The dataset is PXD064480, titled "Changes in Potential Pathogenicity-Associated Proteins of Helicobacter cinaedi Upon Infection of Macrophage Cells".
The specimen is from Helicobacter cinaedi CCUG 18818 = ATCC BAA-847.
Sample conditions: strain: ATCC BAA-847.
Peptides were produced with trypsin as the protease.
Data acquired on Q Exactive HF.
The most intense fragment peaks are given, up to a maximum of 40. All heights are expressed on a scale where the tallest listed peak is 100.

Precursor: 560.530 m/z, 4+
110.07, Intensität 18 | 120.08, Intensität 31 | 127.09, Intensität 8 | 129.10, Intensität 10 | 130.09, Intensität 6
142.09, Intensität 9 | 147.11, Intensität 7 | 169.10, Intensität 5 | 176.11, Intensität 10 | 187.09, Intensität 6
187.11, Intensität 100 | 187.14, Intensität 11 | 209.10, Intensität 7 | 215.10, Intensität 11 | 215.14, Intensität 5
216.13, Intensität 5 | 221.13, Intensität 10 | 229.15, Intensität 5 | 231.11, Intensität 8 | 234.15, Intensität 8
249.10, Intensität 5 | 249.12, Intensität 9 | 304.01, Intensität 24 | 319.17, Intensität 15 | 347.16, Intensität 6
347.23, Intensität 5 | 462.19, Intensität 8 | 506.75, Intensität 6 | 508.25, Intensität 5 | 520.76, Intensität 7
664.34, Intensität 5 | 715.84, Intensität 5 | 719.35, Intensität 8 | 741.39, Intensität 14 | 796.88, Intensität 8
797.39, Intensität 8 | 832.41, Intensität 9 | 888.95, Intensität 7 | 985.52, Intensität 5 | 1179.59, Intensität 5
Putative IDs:
1. DVFTIAHEFGHMIHQELSK (very high, 99%)
Modified residues: none | Bond coverage: 10 of 18 | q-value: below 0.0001 | Observed mass: 2238.091 Da
Matched peaks:
Imm-H	110.07
Imm-F	120.08
y1-H2O	129.10
y1-NH3	130.09
y1	147.11
a2	187.11
internal-TI-CO	187.14
internal-AH	209.10
b2	215.10
internal-TI	215.14
y2-H2O	216.13
internal-FT-CO	221.13
internal-FT-H2O	231.11
y2	234.15
internal-FT	249.12
y3	347.23
y12-H2O++	719.35
y6	741.39
y13++	796.88
y14++	832.41
y15++	888.95
y8	985.52
y10	1179.59